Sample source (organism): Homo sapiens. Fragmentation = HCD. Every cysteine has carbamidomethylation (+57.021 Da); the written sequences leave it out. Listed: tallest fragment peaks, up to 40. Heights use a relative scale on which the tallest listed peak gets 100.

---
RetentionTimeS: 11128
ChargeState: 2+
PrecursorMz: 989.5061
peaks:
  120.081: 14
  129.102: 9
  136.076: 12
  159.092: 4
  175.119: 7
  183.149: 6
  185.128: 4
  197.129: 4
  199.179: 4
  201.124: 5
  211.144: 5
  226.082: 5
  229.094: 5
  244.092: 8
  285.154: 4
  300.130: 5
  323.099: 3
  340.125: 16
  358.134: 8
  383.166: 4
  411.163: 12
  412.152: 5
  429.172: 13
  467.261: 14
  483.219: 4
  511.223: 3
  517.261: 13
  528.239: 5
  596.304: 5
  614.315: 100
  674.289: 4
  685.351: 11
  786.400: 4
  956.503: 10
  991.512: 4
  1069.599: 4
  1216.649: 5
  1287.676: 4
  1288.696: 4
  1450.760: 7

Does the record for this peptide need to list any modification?
None to report.

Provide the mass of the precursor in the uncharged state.
Subtract 1.00728 from the m/z and multiply the result by 2: 1976.998 Da.

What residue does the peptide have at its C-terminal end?
The residue is glutamate (E).

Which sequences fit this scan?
{"ENNAVYAFLGLTAPPGSKE": 0.99}

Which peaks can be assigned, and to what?
ion	m/z
y5	517.261
y6	614.315
y7	685.351
y8	786.400
y10	956.503
y11	1069.599
y12	1216.649
y13	1287.676
y14	1450.760
b2	244.092
b3	358.134
b4	429.172
b5	528.239
y6-H2O	596.304
b2-H2O	226.082
b3-H2O	340.125
b4-H2O	411.163
b4-NH3	412.152
int. NN	229.094
int. NAV	285.154
int. NNA	300.130
int. PPGSK	467.261
imm(F)	120.081
imm(Y)	136.076

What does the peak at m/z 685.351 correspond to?
m/z 685.351 is due to y7, that is, the last 7 residues (APPGSKE), charge 1+.

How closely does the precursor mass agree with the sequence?
theoretical_mz=989.4995; error=+6.7 ppm.

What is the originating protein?
Adapter SH3BGRL (SH3BGRL, O75368), residues 87 to 105.

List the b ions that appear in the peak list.
b2, b3, b4 and b5.